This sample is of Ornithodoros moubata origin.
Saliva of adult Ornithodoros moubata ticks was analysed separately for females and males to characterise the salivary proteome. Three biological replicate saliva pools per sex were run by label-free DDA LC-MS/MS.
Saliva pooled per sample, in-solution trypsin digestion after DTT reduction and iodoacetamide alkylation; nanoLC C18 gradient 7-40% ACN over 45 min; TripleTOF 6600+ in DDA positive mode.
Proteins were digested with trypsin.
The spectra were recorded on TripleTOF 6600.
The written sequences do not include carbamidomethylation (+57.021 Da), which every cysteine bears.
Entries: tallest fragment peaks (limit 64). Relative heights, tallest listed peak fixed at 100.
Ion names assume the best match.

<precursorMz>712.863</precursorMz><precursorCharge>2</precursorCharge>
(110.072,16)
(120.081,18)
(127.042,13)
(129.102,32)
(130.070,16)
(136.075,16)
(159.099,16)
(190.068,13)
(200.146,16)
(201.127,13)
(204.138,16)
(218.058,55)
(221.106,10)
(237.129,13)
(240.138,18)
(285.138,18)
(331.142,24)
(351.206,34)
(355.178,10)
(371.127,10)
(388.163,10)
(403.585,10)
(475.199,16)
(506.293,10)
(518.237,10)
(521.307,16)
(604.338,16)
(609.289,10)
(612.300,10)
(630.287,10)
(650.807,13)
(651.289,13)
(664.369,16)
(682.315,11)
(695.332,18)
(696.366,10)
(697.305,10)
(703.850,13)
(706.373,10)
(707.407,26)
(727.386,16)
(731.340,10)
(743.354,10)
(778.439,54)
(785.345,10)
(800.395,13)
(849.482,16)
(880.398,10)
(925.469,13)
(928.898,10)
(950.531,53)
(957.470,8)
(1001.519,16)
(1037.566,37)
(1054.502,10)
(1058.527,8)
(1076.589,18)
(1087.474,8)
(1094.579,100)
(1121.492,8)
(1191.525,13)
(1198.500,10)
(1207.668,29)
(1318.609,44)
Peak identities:
204.138 y2
351.206 y3
521.307 y5
707.407 y7
778.439 y8
849.482 y9
950.531 y10
1037.566 y11
1094.579 y12
1207.668 y13
604.338 y13 2+
218.058 b2
331.142 b3
388.163 b4
475.199 b5
129.102 y1-H2O
1076.589 y12-H2O
703.850 precursor-H2O 2+
120.081 immonium F
Proposed sequence: GCLGSTAASVAVFGK
How sure: 0.99
PTMs: only the fixed ones | Chemical formula: C61H101N17O20S | Monoisotopic mass: 1423.7129 Da | Backbone bonds with an ion: 10 of 14 | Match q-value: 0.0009 | Source protein: Salivary lipocalin (TSGP1, F6K8G8) | Organism: Ornithodoros moubata | Order taken from the database: G1-C2, S9-V10, A11-V12, G14-K15